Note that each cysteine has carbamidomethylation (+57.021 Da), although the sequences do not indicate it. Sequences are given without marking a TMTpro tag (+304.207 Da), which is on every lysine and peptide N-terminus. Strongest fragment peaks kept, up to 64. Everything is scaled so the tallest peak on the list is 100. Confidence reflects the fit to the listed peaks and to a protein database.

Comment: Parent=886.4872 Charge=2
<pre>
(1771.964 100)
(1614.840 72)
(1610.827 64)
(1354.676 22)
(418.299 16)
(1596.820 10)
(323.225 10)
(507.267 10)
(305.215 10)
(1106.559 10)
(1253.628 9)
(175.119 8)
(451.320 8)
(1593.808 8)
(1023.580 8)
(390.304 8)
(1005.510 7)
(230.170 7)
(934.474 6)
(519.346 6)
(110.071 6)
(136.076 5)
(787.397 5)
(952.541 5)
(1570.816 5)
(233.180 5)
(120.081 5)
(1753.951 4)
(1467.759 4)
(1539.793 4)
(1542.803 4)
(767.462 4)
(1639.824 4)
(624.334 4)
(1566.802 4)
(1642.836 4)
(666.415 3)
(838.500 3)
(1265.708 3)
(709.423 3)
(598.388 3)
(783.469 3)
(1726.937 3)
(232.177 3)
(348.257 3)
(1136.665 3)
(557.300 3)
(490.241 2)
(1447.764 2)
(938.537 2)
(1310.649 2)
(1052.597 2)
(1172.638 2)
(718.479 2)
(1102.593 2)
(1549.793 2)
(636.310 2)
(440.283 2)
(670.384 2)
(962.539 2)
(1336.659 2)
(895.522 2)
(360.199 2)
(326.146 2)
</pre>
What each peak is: 120.081 [immonium F]; 175.119 [y1]; 305.215 [whole tag]; 360.199 [y3]; 390.304 [a1]; 418.299 [b1]; 490.241 [y4-NH3]; 507.267 [y4]; 519.346 [b2]; 636.310 [y5]; 666.415 [b3]; 767.462 [b4]; 838.500 [b5]; 895.522 [b6]; 934.474 [y9]; 952.541 [b7]; 1005.510 [y10]; 1023.580 [b8]; 1106.559 [y11]; 1136.665 [b9]; 1253.628 [y12]; 1265.708 [b10]; 1336.659 [y13-H2O]; 1354.676 [y13]; 1771.964 [precursor]
First choice: LTFTAGGAIEFGQR
Certainty: 99%
Mods: only the fixed ones
Chemical formula: C74[13C]7H127N19[15N]2O23
Monoisotopic mass: 1770.9589 Da
Precursor mass error: +0.5 ppm
Matched intensity: 47%
Protein match: WW domain binding protein 2 (Wbp2, G3V721)
Organism: Rattus norvegicus
Precursor neutral mass: 1770.960 Da

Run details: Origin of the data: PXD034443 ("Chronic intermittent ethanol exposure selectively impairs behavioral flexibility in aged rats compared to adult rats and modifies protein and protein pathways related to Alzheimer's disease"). Taxon: Rattus norvegicus. Sample conditions: material: hippocampus; time: aged (70 weeks old at start); tmt mix: ethanol gavage and water gavage rats; fraction: 13. Protein digestion was performed with trypsin. The peptides were measured on Q Exactive HF.